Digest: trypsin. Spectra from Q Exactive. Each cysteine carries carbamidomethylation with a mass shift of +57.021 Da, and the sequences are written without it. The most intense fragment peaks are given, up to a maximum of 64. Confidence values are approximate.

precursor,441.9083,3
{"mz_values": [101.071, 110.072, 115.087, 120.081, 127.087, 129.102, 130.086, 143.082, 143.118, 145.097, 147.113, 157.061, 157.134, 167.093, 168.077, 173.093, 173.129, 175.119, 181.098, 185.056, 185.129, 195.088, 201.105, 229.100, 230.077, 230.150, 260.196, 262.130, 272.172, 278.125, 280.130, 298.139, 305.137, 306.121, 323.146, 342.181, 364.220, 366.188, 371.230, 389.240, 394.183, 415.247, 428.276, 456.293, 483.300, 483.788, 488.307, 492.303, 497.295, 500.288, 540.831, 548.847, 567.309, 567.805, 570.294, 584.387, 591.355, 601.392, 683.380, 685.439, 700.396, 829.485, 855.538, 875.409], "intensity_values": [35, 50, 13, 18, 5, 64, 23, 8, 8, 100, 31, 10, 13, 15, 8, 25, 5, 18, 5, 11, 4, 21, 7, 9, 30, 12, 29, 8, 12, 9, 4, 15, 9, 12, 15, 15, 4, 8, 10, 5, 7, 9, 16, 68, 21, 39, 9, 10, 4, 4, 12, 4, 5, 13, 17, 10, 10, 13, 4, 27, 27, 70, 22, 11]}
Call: TAQGHPMLVELK
Estimated confidence: 99%
Chemical formula: C58H98N16O17S
Share of listed intensity explained: 47%
Source protein: U6 snRNA-associated Sm-like protein LSm4 (LSM4, A0A059Q081)
Residues: 50-61
Order not fixed by the main ion series: T1-A2, Q3-H5, P6-M7
Fragment assignments: 101.071 Imm-Q, 110.072 Imm-H, 129.102 y_1-H2O+, 130.086 y_1-NH3+, 145.097 a_2+, 147.113 y_1+, 173.093 b_2+, 260.196 y_2+, 323.146 internal QGH, 371.230 y_3-H2O+, 389.240 y_3+, 394.183 internal AQGH, 415.247 y_7++, 488.307 y_4+, 567.309 y_10-H2O++, 567.805 y_10-NH3++, 570.294 internal PMLVE, 601.392 y_5+, 683.380 internal PMLVEL, 829.485 y_7+